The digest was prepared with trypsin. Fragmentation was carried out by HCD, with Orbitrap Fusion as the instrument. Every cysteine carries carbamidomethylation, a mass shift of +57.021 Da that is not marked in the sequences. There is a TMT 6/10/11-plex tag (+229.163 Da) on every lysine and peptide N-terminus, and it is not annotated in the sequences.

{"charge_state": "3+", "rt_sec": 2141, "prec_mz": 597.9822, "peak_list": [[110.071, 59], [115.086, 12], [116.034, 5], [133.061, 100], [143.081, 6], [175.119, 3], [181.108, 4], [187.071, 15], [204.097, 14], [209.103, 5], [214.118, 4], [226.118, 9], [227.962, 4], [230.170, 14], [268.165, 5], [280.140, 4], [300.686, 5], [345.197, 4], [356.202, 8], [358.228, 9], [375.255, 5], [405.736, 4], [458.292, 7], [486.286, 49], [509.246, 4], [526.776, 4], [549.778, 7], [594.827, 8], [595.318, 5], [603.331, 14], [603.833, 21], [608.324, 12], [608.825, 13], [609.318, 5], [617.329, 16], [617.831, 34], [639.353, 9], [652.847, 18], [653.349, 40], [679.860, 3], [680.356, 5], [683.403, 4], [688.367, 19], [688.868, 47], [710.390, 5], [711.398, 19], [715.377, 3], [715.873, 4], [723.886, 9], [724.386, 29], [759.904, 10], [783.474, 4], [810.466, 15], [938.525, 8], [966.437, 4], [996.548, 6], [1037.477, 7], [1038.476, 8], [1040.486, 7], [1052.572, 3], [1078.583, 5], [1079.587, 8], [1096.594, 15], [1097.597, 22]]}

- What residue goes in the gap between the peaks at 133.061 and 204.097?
  The step is 71.036; alanine (A) has residue mass 71.037 and matches it.

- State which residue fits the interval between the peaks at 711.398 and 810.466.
  The residue matching the gap of 99.068 is valine (V), residue mass 99.068.

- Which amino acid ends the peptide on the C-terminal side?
  The residue is asparagine (N).

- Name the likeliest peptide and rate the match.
  GAQPQVQGTHAAAAAAN (confidence 99%)

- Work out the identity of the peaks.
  {"133.061": "y_1", "204.097": "y_2", "358.228": "b_2", "486.286": "b_3", "711.398": "b_5", "810.466": "b_6", "938.525": "b_7", "1096.594": "b_9", "617.329": "b_10++", "652.847": "b_11++", "688.367": "b_12++", "723.886": "b_13++", "116.034": "y_1-NH3", "187.071": "y_2-NH3", "1078.583": "b_9-H2O", "608.324": "b_10-H2O++", "679.860": "b_12-NH3++", "715.377": "b_13-NH3++", "458.292": "a_3", "683.403": "a_5", "115.086": "internal AA-CO", "143.081": "internal AA", "181.108": "internal HA-CO", "209.103": "internal HA", "214.118": "internal AAA", "226.118": "internal QP", "280.140": "internal HAA", "110.071": "immonium H", "230.170": "tag ion", "608.825": "b_10-H2O++ iso1", "680.356": "b_12-NH3++ iso1", "715.873": "b_13-NH3++ iso1"}

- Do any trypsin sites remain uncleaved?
  The peptide contains none.

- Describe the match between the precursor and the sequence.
  Calculated m/z: 597.9815; error: +1.2 ppm.

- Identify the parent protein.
  Polyadenylate-binding protein (pAbp, P21187), residues 469 to 485.